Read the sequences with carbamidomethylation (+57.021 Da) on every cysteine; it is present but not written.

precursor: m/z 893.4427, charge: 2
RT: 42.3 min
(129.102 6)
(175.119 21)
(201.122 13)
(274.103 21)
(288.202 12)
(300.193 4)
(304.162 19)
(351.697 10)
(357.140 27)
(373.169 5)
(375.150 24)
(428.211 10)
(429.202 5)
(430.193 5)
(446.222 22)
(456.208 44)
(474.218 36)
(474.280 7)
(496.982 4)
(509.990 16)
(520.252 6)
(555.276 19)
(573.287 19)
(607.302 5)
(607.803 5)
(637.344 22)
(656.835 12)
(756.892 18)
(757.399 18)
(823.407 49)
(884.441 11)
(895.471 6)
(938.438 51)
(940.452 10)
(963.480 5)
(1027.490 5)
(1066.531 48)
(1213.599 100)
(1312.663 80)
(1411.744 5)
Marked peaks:
175.119,y1 +R
288.202,y2 +I
474.280,y3 +W
637.344,y4 +Y
823.407,y6 +GQ(deam)
938.438,y7 +D
1066.531,y8 +K
1213.599,y9 +F
607.302,y9++
1312.663,y10 +V
656.835,y10++
1411.744,y11 +V
756.892,y12++ +T
274.103,b3 +TGD
375.150,b4 +T
474.218,b5 +V
573.287,b6 +V
963.480,b9 +FKD
357.140,b4-H2O
456.208,b5-H2O
555.276,b6-H2O
446.222,a5
884.441,parent-H2O++
201.122,int TV
300.193,int TVV
373.169,int GDTV
430.193,int KDGQ(deam)
607.803,y9++ iso1
757.399,y12++ iso1
Call: TGDTVVFKDGQ(deam)YWIR
Probability correct: 99%
Formula: C82H120N20O25
Theoretical neutral mass: 1784.8733 Da
Matched intensity: 88%
Source protein: Malonate--CoA ligase ACSF3, mitochondrial (ACSF3, Q4G176)
Protein's organism: Homo sapiens
Residues the ladder does not order: T1-D3, G10-Q11

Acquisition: In terms of species, the sample is from Homo sapiens. The proteins were cleaved with trypsin. The experiment used HCD for fragmentation.